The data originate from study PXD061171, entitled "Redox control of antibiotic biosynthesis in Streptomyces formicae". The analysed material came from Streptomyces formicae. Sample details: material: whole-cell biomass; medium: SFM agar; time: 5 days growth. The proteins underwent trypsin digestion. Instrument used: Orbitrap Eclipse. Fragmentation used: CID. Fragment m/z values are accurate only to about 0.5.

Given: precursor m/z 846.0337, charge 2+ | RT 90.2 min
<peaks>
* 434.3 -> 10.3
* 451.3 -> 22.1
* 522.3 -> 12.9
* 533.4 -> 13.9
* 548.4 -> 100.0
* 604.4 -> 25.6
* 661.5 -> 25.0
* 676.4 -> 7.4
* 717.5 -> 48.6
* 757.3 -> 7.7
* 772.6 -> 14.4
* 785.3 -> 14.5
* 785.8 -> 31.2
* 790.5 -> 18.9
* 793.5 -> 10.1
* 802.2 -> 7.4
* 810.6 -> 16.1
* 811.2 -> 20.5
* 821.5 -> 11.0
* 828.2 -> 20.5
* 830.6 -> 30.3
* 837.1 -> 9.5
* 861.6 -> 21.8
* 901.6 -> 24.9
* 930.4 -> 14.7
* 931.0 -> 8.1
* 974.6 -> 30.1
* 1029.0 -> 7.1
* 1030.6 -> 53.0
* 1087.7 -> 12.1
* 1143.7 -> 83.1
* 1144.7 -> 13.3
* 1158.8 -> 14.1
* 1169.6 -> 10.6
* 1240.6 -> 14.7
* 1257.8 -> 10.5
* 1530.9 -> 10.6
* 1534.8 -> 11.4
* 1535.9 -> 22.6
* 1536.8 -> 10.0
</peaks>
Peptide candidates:
1. (+304.21)-EVAILAELPK(+304.21), 99%
Chemical formula: C66[13C]14H137N13[15N]4O21
Precursor mass error: +0.1 ppm
Intensity explained: 70%
Bond coverage: 9 of 9
Protein match: Long-chain-fatty-acid--CoA ligase (KY5_1551c, A0A291Q4E0)
Residues: 529-538
Organism: Streptomyces formicae
Neutral mass: 1690.053 Da
Stretches of unproven order: none
Labelled peaks: 548.4: y2 | 1143.7: b8 | 1030.6: b7 | 717.5: b4 | 830.6: b5 | 974.6: y6 | 604.4: b3 | 661.5: y3 | 901.6: b6 | 451.3: y1 | 861.6: y5 | 790.5: y4 | 1240.6: b9 | 772.6: y4-H2O | 1158.8: y8 | 533.4: b2 | 1144.7: b8 iso1 | 1087.7: y7 | 1257.8: y9 | 434.3: b1 | 837.1: prec-H2O^2+